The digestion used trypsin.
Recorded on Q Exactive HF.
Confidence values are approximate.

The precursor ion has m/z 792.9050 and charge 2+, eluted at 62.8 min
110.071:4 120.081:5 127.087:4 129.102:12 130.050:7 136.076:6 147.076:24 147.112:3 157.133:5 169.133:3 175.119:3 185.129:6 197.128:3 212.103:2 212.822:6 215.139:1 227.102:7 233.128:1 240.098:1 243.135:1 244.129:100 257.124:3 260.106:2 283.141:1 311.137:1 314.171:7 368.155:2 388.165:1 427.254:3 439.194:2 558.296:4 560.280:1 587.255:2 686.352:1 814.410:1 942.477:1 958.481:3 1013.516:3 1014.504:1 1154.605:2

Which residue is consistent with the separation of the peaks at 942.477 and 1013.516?
Measured gap 71.039 versus residue mass 71.037: a match to alanine (A).

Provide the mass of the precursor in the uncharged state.
1583.795 Da. Working: subtract the proton mass 1.00728 from the m/z, then multiply by 2.

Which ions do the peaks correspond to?
147.08 [y1]; 244.13 [y2]; 185.13 [b2]; 314.17 [b3]; 427.25 [b4]; 558.30 [b5]; 686.35 [b6]; 814.41 [b7]; 942.48 [b8]; 1013.52 [b9]; 130.05 [y1-NH3]; 227.10 [y2-NH3]; 157.13 [a2]; 169.13 [internal VP-CO]; 197.13 [internal VP]; 215.14 [internal LE-CO]; 243.14 [internal LE]; 257.12 [internal QQ]; 260.11 [internal MQ]; 388.17 [internal MQQ]

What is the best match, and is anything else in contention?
{"ALEIMQQQAQTVPQ": 0.99}

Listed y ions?
y1 and y2.

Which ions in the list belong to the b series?
b2, b3, b4, b5, b6, b7, b8 and b9.